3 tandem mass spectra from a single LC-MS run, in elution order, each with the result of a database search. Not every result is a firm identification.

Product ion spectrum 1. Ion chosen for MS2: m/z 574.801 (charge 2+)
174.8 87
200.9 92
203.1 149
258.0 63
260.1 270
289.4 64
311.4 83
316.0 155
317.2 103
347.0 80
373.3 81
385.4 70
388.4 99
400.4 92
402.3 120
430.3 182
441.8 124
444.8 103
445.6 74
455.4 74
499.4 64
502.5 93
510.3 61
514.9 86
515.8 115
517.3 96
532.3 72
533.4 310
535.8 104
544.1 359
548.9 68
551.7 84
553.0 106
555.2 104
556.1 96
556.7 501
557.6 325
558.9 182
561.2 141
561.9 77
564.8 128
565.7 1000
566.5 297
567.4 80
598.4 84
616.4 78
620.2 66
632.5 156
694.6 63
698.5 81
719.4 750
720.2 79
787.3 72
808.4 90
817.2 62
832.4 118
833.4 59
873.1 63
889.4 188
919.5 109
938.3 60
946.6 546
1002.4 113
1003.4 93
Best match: GAEGSMRGARR selected as M+1
Reliability: very likely, 85%
Other contenders: another sequence or form, long shot, 15%
Modifications: none; Molecular formula: C43H78N20O15S; Share of listed intensity explained: 18%; Cleavages seen: 3 of 10; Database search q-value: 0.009; Taxon: Homo sapiens; Stretches of unproven order: G1-A2, G4-M6, R7-R11
What each peak is:
258.0,b3
385.4,y3-NH3
402.3,y3 or b5
510.3,y9++
533.4,b6
565.7,precursor-H2O++
598.4,y5-NH3

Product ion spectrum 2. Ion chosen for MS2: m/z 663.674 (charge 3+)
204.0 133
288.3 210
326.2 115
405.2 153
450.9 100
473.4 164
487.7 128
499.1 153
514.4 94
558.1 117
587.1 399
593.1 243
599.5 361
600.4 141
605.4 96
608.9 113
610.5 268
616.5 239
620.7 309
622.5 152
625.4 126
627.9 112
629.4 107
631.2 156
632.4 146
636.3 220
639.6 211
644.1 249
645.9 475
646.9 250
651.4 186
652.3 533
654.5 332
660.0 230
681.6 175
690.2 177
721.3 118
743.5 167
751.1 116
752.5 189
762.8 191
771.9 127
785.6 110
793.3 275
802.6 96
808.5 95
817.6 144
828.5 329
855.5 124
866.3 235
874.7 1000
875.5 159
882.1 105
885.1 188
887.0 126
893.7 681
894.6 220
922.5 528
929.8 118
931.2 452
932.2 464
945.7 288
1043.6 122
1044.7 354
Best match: KLYGAQFHPEVGLTEN[Deamidated]GK
Reliability: likely, 65%
Other contenders: another sequence or form, long shot, 35%
What each peak is:
204.0,y2
405.2,b3
473.4,b8++
793.3,y15++
808.5,b7
874.7,y16++
893.7,b16++
931.2,y17++
945.7,b8
1044.7,y10

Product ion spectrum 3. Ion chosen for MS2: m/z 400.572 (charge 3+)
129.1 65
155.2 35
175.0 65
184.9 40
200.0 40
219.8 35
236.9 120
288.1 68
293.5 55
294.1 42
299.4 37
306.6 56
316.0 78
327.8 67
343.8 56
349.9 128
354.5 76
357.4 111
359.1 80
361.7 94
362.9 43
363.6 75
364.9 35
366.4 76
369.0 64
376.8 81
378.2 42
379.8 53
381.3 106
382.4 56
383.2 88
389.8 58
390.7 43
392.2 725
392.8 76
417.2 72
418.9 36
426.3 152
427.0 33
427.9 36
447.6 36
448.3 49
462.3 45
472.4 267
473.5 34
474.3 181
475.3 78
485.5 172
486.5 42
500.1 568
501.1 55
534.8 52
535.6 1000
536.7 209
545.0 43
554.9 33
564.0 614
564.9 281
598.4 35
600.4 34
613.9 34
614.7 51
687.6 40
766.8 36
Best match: EVQQLQGKIR selected as M+1
Reliability: likely, 65%
Other contenders: another sequence or form, long shot, 35%
What each peak is:
175.0,y1
288.1,y2
383.2,b7-H2O++
392.2,b7++
485.5,b4 or y8++
535.6,y9++
598.4,b5

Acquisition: Source species: Homo sapiens. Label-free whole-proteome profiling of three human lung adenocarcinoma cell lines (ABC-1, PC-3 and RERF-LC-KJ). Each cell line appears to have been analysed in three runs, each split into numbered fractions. The sample: strain: RERF-LC-KJ; material: cells; health: lung adenocarcinoma. Peptides were generated by digestion with trypsin. Fragment spectra were generated by CID and measured on LTQ Orbitrap. Expect fragment mass errors of up to 0.5 m/z.